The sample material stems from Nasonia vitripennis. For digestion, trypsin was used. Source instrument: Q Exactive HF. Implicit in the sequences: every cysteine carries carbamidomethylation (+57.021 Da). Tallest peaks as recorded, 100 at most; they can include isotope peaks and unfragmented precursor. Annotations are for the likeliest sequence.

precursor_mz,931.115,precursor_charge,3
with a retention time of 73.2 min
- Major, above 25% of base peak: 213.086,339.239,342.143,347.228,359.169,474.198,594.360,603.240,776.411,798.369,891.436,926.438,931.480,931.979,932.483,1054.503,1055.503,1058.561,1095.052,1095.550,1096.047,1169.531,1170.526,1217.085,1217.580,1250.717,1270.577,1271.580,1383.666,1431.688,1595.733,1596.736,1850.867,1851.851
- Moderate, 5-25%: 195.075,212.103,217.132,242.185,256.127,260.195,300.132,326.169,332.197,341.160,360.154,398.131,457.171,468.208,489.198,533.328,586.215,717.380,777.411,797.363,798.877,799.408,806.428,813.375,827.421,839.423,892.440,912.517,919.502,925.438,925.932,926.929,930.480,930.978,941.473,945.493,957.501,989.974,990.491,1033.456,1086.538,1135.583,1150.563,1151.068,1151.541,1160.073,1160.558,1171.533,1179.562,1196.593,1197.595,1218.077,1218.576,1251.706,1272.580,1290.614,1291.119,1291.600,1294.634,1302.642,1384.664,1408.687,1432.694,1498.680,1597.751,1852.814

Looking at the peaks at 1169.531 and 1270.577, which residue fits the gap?
The observed gap, 101.046, agrees with the residue mass of threonine (T), 101.048.

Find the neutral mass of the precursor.
The value is 2790.323 Da, the product of (m/z − 1.00728) and 3.

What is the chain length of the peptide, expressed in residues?
Residues: 25.

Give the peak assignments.
260.195  y2
347.228  y3
533.328  y5
776.411  y7
891.436  y8
1054.503  y9
1169.531  y10
1270.577  y11
1383.666  y12
1498.680  y13
1595.733  y14
798.369  y14(2+)
1850.867  y17
925.932  y17(2+)
989.974  y18(2+)
1095.052  y20(2+)
1217.085  y22(2+)
1290.614  y23(2+)
212.103  b2
359.169  b3
474.198  b4
603.240  b5
813.375  b7
941.473  b8
1196.593  b11
1408.687  b13
242.185  y2-18
1086.538  y20-17(2+)
1150.563  y21-18(2+)
195.075  b2-17
341.160  b3-18
342.143  b3-17
457.171  b4-17
586.215  b5-17
1179.562  b11-17
925.438  precursor-17(3+)
213.086  int. PD
256.127  int. PGT
326.169  int. PDI
339.239  int. PLK
360.154  int. PFD
468.208  int. PGTPD
489.198  int. PFDE
594.360  int. PLKPGT
777.411  y7 isotope
798.877  y14(2+) isotope
892.440  y8 isotope
926.438  y17(2+) isotope
1055.503  y9 isotope
1095.550  y20(2+) isotope
1096.047  y20(2+) 2nd isotope
1151.068  y21-18(2+) isotope
1170.526  y10 isotope
1171.533  y10 2nd isotope
1197.595  b11 isotope
1217.580  y22(2+) isotope
1218.077  y22(2+) 2nd isotope
1218.576  y22(2+) 3rd isotope
1271.580  y11 isotope
1272.580  y11 2nd isotope
1291.119  y23(2+) isotope
1384.664  y12 isotope
1596.736  y14 isotope
1597.751  y14 2nd isotope

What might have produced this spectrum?
NPFDEPLKPGTPDITDYDNESVSLK - 0.99

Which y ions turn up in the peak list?
y2, y3, y5, y7, y8, y9, y10, y11, y12, y13, y14, y17, y18, y20, y22 and y23.